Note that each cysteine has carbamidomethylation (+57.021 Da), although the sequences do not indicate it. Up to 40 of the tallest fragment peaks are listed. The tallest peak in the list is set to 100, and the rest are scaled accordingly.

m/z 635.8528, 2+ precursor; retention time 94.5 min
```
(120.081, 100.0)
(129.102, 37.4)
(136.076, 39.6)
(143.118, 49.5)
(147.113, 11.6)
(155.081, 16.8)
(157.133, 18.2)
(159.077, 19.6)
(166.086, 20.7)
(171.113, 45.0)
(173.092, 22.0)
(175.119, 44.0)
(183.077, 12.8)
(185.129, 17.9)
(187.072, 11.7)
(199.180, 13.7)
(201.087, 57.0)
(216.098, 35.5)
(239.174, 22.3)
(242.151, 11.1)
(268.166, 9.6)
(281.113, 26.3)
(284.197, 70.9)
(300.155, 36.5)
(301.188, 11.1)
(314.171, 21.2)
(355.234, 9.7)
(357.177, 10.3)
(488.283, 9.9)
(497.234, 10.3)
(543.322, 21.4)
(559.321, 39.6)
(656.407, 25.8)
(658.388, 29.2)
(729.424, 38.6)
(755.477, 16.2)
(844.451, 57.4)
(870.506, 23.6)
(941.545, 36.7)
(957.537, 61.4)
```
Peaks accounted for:
y(1) +R: 175.12
y(4) +LAE: 488.28
y(5) +A: 559.32
y(6) +V: 658.39
y(7) +A: 729.42
y(8) +D: 844.45
y(9) +L: 957.54
b(2) +EA: 201.09
b(3) +I: 314.17
b(2)-H2O: 183.08
a(2): 173.09
int(AVA): 242.15
int(VAL): 284.20
int(LDA): 300.16
int(AVAL): 355.23
int(DAVA): 357.18
Leading candidate: EAILDAVALAER 0.99
Modifications: none | Formula: C55H95N15O19 | Share of listed intensity explained: 45% | Cleavages seen: 8 of 11

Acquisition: Digestion: trypsin. The instrument was Q Exactive, and the fragmentation method was HCD.